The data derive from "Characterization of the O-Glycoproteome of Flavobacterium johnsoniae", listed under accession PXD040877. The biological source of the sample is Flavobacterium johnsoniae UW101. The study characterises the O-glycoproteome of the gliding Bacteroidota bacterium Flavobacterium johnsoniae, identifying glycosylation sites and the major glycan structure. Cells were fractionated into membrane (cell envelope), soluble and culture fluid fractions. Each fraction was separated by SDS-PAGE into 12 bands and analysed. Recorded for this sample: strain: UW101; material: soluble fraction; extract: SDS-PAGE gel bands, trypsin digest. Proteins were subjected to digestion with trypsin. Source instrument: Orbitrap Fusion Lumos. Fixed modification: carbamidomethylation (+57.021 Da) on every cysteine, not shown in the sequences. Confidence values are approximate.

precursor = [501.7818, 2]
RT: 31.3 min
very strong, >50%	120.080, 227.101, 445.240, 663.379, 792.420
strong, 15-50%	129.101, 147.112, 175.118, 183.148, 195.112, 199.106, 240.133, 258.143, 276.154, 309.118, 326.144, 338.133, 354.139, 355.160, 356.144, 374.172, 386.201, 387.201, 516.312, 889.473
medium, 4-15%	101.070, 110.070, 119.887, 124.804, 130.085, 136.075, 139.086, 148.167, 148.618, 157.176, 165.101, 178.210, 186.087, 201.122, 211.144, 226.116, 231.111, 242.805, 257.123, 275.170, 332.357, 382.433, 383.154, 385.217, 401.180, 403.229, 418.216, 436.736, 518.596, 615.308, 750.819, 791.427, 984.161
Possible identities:
- LPEFLQQK: 99%
Modified residues: none
Molecular formula: C47H75N11O13
Matched intensity: 60%
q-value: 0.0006
From protein: tRNA-specific 2-thiouridylase MnmA (mnmA, A5FHA9)
Protein positions: 207-214
Protein's organism: Flavobacterium johnsoniae
Neutral mass: 1001.549 Da
Stretches of unproven order: none
Assigned peaks: y(1) = 147.112 | y(2) = 275.170 | y(3) = 403.229 | y(4) = 516.312 | y(5) = 663.379 | y(6) = 792.420 | y(7) = 889.473 | y(7) 2+ = 445.240 | b(2) = 211.144 | y(1)-H2O = 129.101 | y(1)-NH3 = 130.085 | y(2)-NH3 = 258.143 | y(3)-H2O = 385.217 | y(3)-NH3 = 386.201 | a(2) = 183.148 | internal-PE-CO = 199.106 | internal-PE = 227.101 | internal-QQ = 257.123 | internal-PEF = 374.172 | internal-PEFLQ = 615.308 | Q immonium = 101.070 | F immonium = 120.080